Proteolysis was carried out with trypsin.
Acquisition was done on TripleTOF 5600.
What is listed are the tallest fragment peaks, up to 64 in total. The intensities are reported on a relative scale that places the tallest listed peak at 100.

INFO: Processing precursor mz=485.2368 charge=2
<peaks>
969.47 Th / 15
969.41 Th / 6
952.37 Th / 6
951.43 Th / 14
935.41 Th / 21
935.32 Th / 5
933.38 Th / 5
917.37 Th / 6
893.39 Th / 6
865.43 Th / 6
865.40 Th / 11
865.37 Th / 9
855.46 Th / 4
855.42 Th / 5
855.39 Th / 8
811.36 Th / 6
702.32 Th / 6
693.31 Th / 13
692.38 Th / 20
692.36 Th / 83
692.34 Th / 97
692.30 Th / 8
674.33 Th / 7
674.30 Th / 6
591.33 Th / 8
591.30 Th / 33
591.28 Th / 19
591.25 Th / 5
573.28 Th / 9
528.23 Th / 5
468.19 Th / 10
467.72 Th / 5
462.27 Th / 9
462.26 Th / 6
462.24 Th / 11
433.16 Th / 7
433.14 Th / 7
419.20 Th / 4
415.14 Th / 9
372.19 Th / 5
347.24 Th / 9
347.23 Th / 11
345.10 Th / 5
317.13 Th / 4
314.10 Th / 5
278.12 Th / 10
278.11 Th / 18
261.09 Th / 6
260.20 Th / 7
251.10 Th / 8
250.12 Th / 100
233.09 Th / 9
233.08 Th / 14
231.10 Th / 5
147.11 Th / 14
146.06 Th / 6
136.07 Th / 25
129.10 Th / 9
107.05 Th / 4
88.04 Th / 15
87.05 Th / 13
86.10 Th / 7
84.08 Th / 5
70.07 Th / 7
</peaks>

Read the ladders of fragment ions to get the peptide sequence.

For precursor m/z 485.2368 and charge 2+: neutral mass 968.459 Da.

With water plus a proton (19.018) as the starting point, the y ladder from the C-terminus reads:
y1 147.11: +128.09 = K
y2 260.20: +113.09 = L/I
y3 347.23: +87.03 = S
y4 462.26: +115.03 = D
y5 591.30: +129.04 = E
y6 692.34: +101.04 = T
y7 855.42: +163.08 = Y
The last y ion falls 114.05 short of MH+, which corresponds to N

NYTEDSIK matches; calculated mass 968.445 Da. The mass differences alone cannot distinguish L from I.

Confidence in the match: 0.99
Marked peaks: 84.08 -> imm K-NH3; 86.10 -> imm L/I; 87.05 -> a1; 88.04 -> imm D; 129.10 -> y1-H2O; 136.07 -> imm Y; 147.11 -> y1; 231.10 -> internal TE; 250.12 -> a2; 260.20 -> y2; 261.09 -> b2-NH3; 278.11 -> b2; 347.23 -> y3; 419.20 -> y7-H2O^2; 433.16 -> internal TEDS; 462.26 -> y4; 573.28 -> y5-H2O; 591.30 -> y5; 674.33 -> y6-H2O; 692.34 -> y6; 855.42 -> y7